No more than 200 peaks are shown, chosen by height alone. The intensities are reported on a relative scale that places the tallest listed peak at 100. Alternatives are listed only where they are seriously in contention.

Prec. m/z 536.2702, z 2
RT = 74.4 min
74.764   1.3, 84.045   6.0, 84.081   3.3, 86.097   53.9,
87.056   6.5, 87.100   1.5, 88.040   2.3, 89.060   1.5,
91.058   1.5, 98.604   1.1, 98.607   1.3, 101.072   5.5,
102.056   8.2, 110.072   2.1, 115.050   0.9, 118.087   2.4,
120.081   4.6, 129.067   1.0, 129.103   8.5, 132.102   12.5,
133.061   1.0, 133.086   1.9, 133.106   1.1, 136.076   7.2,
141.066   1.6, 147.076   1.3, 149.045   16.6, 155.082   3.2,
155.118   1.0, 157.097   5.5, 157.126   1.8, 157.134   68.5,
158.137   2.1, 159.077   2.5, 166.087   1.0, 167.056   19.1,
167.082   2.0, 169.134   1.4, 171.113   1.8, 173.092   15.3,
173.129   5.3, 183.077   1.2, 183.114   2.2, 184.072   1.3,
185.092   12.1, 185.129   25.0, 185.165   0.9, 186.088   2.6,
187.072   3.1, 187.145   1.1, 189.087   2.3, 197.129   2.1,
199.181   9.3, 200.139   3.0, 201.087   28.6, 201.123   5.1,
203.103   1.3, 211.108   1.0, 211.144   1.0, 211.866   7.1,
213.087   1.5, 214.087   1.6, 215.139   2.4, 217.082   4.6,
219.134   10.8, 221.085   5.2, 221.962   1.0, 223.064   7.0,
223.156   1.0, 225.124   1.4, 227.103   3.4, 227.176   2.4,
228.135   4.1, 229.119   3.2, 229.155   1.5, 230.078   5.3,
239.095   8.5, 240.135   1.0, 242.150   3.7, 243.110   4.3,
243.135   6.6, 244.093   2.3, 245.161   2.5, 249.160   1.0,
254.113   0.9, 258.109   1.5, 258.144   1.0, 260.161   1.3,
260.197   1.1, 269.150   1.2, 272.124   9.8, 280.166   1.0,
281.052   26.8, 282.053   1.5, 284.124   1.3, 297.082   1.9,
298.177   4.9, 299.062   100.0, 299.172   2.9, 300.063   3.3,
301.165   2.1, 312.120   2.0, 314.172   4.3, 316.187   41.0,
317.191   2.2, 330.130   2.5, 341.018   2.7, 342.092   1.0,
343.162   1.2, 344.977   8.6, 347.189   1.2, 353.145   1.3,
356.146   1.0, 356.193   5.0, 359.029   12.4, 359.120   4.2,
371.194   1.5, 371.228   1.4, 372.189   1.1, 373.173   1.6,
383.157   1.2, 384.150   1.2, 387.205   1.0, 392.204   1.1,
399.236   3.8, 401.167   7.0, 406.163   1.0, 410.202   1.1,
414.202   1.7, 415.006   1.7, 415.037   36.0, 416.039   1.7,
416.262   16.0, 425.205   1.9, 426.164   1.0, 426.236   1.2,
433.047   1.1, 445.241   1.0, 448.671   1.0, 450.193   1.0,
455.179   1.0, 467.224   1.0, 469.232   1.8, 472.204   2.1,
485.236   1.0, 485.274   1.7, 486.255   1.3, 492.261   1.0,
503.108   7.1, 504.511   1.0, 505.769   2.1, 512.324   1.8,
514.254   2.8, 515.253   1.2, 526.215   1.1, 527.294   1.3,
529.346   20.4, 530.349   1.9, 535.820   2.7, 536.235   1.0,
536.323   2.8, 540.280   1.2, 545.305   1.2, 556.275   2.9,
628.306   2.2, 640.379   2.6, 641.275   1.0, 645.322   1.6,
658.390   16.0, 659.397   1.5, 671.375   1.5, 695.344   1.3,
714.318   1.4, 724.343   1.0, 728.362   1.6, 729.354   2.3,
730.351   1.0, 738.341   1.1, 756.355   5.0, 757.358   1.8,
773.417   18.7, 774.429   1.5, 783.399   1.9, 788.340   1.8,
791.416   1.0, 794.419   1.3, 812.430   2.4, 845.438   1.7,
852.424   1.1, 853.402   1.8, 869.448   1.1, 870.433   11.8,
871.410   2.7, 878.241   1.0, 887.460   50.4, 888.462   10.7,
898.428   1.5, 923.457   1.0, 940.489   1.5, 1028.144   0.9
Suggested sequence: AEAELGGQPSL 0.99
Formula: C45H74N12O18
Monoisotopic mass: 1070.5244 Da
Matched intensity: 25%
Bond coverage: 7 of 10
Protein match: Puratrophin-1 (PLEKHG4, Q58EX7)
Protein positions: 1141-1151
Organism: Homo sapiens
Stretches of unproven order: A1-E2, G6-Q8
Fragment ions:
y1 132.102
y2 219.134
y3 316.187
y7 671.375
b2 201.087
b3 272.124
b4 401.167
b5 514.254
b8 756.355
b9 853.402
y2-H2O 201.123
y3-H2O 298.177
y4-H2O 426.236
y6-H2O 540.280
b2-H2O 183.077
b3-H2O 254.113
b4-H2O 383.157
b8-H2O 738.341
a2 173.092
a4 373.173
a5 486.255
a8 728.362
int LGG 228.135
int GGQ 243.110
int EAE-H2O 312.120
int AEL 314.172
int EAE 330.130
int LGGQ 356.193
int AELG 371.194
immonium E-H2O 84.045
immonium L/I 86.097
immonium Q 101.072
immonium E 102.056
immonium L/I M+1 87.100
y1 M+1 133.106
y3 M+1 317.191
b5 M+1 515.253
b8 M+1 757.358
Another precursor seems to contribute: ALNDEIRQL, 2+, precursor 536.30. Ions: b2 185.129, y2 260.161, b3 299.172, b4 414.202, y3 416.262, y4 529.346, y5 658.390, y6 773.417, b7 812.430, y7 887.460, b8 940.489

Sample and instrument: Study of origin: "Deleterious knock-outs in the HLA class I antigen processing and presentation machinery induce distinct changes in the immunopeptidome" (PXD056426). Derived from Homo sapiens. Conditions of this sample: strain: HAP1; material: cultured cells; extract: HLA class I immunopeptides (W6/32 immunoprecipitation). No protease was added before measurement. Run on Q Exactive HF, fragmented with HCD.